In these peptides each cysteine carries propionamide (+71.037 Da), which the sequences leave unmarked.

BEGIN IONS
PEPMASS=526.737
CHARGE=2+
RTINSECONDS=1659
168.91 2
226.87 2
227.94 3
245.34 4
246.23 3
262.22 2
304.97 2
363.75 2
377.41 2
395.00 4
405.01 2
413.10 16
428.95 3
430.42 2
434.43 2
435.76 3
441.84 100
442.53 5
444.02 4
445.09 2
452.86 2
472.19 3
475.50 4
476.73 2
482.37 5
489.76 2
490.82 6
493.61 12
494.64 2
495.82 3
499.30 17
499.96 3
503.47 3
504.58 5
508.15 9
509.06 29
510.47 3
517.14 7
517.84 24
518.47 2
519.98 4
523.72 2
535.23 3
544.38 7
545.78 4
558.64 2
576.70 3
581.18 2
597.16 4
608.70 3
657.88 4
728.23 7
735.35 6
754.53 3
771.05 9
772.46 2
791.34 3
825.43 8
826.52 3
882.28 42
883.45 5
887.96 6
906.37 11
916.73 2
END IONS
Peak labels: y2 = 262.22, y6 2+ = 413.10, y7 2+ = 441.84, b5 = 499.30, precursor-H2O 2+ = 517.84, y5 = 728.23, b7 = 791.34, y6 = 825.43, y6 13C = 826.52, y7 = 882.28, y7 13C = 883.45, b8 = 906.37
Leading candidate: GIGPCYEDK (99%)
PTMs: only the fixed ones
Chemical formula: C45H69N11O16S
Intensity explained: 52%
Cleavages seen: 6 of 8
Source protein: Adenylosuccinate synthetase (purA, A0ABQ0EC90)
Position in protein: 133-141
Observed mass: 1051.459 Da

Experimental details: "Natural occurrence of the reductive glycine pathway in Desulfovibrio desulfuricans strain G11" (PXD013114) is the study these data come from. Sample origin: Desulfovibrio falkowii. The sample: strain: G11 (DSM 7057); material: cells; medium: heterotrophic (acetate/H2/CO2/sulphate); time: late exponential phase. Protein digestion was performed with trypsin. These are CID spectra acquired on LTQ Orbitrap. Fragments were measured at unit resolution, so match them within 0.5 m/z.